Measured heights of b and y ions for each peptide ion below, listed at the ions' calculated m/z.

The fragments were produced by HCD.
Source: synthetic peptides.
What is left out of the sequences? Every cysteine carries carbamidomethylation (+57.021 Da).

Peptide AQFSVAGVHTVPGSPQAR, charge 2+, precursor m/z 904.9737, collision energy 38
175.119   10 [y1]
200.103   44 [b2]
347.171   10 [b3]
434.203   6 [b4]
471.267   11 [y4]
525.278   3 [y10^2+]
533.272   4 [b5]
558.299   4 [y5]
615.321   5 [y6]
712.374   100 [y7]
760.399   1 [b8]
811.442   24 [y8]
869.455   2 [y17^2+]
897.458   4 [b9]
912.490   36 [y9]
998.505   4 [b10]
1049.549   42 [y10]
1097.574   2 [b11]
1148.617   6 [y11]
1205.639   22 [y12]
1276.676   26 [y13]
1375.744   4 [y14]
1462.776   5 [y15]

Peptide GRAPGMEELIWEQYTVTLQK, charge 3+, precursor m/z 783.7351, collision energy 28
147.113   18 [y1]
275.171   14 [y2]
350.166   5 [b7^2+]
388.255   12 [y3]
414.687   15 [b8^2+]
471.229   55 [b9^2+]
489.303   56 [y4]
527.771   28 [b10^2+]
570.282   3 [b6]
588.372   19 [y5]
620.811   25 [b11^2+]
648.335   11 [y10^2+]
685.332   15 [b12^2+]
689.419   39 [y6]
699.324   11 [b7]
749.361   10 [b13^2+]
828.367   49 [b8]
852.483   55 [y7]
881.417   5 [b15^2+]
941.451   75 [b9]
980.541   49 [y8]
1054.535   100 [b10]
1109.584   55 [y9]
1240.614   19 [b11]
1295.663   50 [y10]
1408.747   9 [y11]

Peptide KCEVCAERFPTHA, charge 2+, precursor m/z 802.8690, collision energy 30
227.114   65 [y2]
289.133   20 [b2]
328.162   9 [y3]
418.175   17 [b3]
425.214   37 [y4]
517.244   19 [b4]
572.283   14 [y5]
639.292   5 [b10^2+]
658.806   16 [y11^2+]
689.816   14 [b11^2+]
728.384   19 [y6]
738.822   65 [y12^2+]
758.345   100 [b12^2+]
857.426   15 [y7]
877.354   8 [b7]
928.464   25 [y8]
1033.455   15 [b8]
1088.494   64 [y9]
1180.524   14 [b9]
1187.563   26 [y10]
1316.605   24 [y11]
1378.624   11 [b11]
1476.636   12 [y12]